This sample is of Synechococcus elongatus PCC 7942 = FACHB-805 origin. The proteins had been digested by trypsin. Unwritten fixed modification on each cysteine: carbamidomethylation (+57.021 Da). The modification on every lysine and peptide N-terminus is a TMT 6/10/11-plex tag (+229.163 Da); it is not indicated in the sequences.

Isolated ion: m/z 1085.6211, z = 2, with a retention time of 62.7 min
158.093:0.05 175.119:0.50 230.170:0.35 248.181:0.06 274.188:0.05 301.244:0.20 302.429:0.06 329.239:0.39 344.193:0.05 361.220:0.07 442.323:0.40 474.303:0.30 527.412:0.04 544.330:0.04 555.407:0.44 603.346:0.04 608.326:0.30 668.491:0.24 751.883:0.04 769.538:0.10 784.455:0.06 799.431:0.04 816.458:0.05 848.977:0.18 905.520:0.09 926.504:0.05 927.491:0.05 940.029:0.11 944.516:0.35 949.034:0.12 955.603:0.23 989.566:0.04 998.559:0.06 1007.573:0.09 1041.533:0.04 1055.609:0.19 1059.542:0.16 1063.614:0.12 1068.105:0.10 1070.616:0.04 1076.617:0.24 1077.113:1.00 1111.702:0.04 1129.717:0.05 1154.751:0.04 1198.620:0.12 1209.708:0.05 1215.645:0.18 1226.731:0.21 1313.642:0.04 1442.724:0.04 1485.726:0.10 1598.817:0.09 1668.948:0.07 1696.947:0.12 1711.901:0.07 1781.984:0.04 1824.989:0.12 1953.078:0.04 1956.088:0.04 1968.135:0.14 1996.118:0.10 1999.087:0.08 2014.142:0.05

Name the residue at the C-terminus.
It is arginine (R).

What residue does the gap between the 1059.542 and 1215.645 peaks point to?
That is a gap of 156.103, so it matches arginine (R) (residue mass 156.101).

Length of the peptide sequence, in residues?
Residue count: 17.

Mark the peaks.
{"y1 +R": 175.119, "y2 +V": 274.188, "y3 +S": 361.220, "y4 +L": 474.303, "y5 +E": 603.346, "y7 +NV": 816.458, "y8 +Q": 944.516, "y9 +D": 1059.542, "y10 +R": 1215.645, "y10^2+": 608.326, "y13^2+ +TAD": 751.883, "b1 +V": 329.239, "b2 +L": 442.323, "b3 +L": 555.407, "b4 +I": 668.491, "b5 +T": 769.538, "b7 +AD": 955.603, "b8 +R": 1111.702, "b9 +D": 1226.731, "b12^2+ +QNV": 784.455, "b13 +E": 1696.947, "b13^2+": 848.977, "b14^2+ +L": 905.520, "b15^2+ +S": 949.034, "b16 +V": 1996.118, "b16^2+": 998.559, "y1-17": 158.093, "y3-17": 344.193, "y7-17": 799.431, "y8-18": 926.504, "y8-17": 927.491, "y9-18": 1041.533, "y10-17": 1198.620, "y11-17": 1313.642, "y13-17": 1485.726, "y14-17": 1598.817, "y15-17": 1711.901, "y16-17": 1824.989, "b9-17": 1209.708, "b15-18^2+": 940.029, "b16-18^2+": 989.566, "a1": 301.244, "a3": 527.412, "a13": 1668.948, "a16": 1968.135, "p-18^2+": 1076.617, "p-17^2+": 1077.113, "tag ion": 230.170}

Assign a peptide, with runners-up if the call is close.
VLLITADRDQNVELSVR (very high, 99%)

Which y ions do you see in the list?
y1, y2, y3, y4, y5, y7, y8, y9, y10 and y13.

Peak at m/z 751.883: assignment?
That's y13^2+ at m/z 751.883, in other words the last 13 residues (TADRDQNVELSVR), charge 2+.

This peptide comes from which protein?
Large ribosomal subunit protein uL4 (rplD, Q31L08), residues 154 to 170.

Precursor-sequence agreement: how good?
With a calculated m/z of 1085.6233, the error comes to -2.0 ppm.